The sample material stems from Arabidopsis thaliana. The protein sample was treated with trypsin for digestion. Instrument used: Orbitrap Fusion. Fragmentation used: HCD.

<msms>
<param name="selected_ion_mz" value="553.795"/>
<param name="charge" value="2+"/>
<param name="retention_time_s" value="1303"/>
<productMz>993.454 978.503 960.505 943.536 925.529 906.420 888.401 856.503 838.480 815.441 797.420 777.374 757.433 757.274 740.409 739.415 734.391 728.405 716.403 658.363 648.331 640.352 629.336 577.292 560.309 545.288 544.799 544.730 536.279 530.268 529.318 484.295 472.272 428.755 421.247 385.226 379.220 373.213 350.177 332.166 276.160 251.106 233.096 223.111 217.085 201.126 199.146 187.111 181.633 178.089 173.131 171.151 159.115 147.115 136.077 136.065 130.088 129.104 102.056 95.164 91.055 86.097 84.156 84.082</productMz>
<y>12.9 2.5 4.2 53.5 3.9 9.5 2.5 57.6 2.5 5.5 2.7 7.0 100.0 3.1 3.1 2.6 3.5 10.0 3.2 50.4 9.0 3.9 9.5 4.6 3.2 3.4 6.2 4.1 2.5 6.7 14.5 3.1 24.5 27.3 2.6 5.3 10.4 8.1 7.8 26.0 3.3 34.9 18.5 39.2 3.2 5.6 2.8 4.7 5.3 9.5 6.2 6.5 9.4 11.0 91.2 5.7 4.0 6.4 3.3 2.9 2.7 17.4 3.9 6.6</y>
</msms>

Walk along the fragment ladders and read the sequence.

In neutral form, the 2+ precursor at m/z 553.795 has a mass of 1105.575 Da.

y series | from C-terminus | start H2O + H+ (19.018):
y1 147.115: +128.097 = K
y2 276.160: +129.045 = E
y3 373.213: +97.053 = P
y4 529.318: +156.105 = R
y5 658.363: +129.045 = E
y6 757.433: +99.070 = V
y7 856.503: +99.070 = V
y8 943.536: +87.033 = S
Mass difference, last y ion to MH+: 163.05 = Y

With a proton (1.007) as the starting point, the b ladder from the N-terminus reads:
b2 251.106: +250.099 = maybe S + Y; order not shown
b3 350.177: +99.071 = V
b 734.391: +384.214 = a gap that this step does not resolve
Whole peptide (MH+, less water) minus the last b ion: 354.18 = a gap that this step does not resolve

The match is the peptide YSVVERPEK. Its calculated mass is 1105.577 Da.

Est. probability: 0.99
Assigned peaks: {"84.082": "immonium K-NH3", "102.056": "immonium E", "129.104": "y1-H2O", "130.088": "y1-NH3", "136.077": "immonium Y", "147.115": "y1", "159.115": "internal-SV-CO", "171.151": "internal-VV-CO", "187.111": "internal-SV", "199.146": "internal-VV", "223.111": "a2", "233.096": "b2-H2O", "251.106": "b2", "276.160": "y2", "332.166": "b3-H2O", "350.177": "b3", "373.213": "y3", "379.220": "y6^2", "385.226": "internal-VER", "428.755": "y7^2", "472.272": "y8^2", "484.295": "internal-VVER", "529.318": "y4", "544.799": "p-H2O^2", "545.288": "p-NH3^2", "640.352": "y5-H2O", "658.363": "y5", "734.391": "b6", "739.415": "y6-H2O", "740.409": "y6-NH3", "757.433": "y6", "856.503": "y7", "925.529": "y8-H2O", "943.536": "y8"}